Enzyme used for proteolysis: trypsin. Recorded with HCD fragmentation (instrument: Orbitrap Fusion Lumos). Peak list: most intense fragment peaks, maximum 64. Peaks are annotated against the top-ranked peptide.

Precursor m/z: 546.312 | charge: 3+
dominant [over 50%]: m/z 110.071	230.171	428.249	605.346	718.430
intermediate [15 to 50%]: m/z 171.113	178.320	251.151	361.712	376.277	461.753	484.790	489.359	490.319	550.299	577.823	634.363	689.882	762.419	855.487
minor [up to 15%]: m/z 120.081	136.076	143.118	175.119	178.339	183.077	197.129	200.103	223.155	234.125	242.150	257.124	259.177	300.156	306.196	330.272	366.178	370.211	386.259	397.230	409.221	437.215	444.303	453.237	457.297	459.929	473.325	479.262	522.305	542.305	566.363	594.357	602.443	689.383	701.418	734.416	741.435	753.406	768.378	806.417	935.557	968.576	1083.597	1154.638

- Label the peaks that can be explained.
  376.277 = y_1; 490.319 = y_2; 605.346 = y_3; 718.430 = y_4; 855.487 = y_5; 428.249 = y_5^2+; 968.576 = y_6; 484.790 = y_6^2+; 1083.597 = y_7; 542.305 = y_7^2+; 1154.638 = y_8; 577.823 = y_8^2+; 634.363 = y_9^2+; 762.419 = y_12^2+; 171.113 = b_2; 242.150 = b_3; 370.211 = b_4; 689.383 = y_10-H2O^2+; 689.882 = y_10-NH3^2+; 143.118 = a_2; 200.103 = int AQ; 223.155 = int LH-CO; 251.151 = int LH; 257.124 = int GAQ; 300.156 = int LAD; 366.178 = int DLH; 437.215 = int ADLH; 479.262 = int DLHL; 110.071 = Imm-H; 230.171 = tag ion

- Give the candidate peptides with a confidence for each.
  {"LGAQLADLHLDNK[TMT6plex]": "very strong, 99%"}

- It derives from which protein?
  Ketosamine-3-kinase (FN3KRP, Q9HA64), residues 103 to 115.

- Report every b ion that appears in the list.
  b2, b3 and b4.

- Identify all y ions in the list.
  y1, y2, y3, y4, y5, y6, y7, y8, y9 and y12.

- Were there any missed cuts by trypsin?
  Count: 0.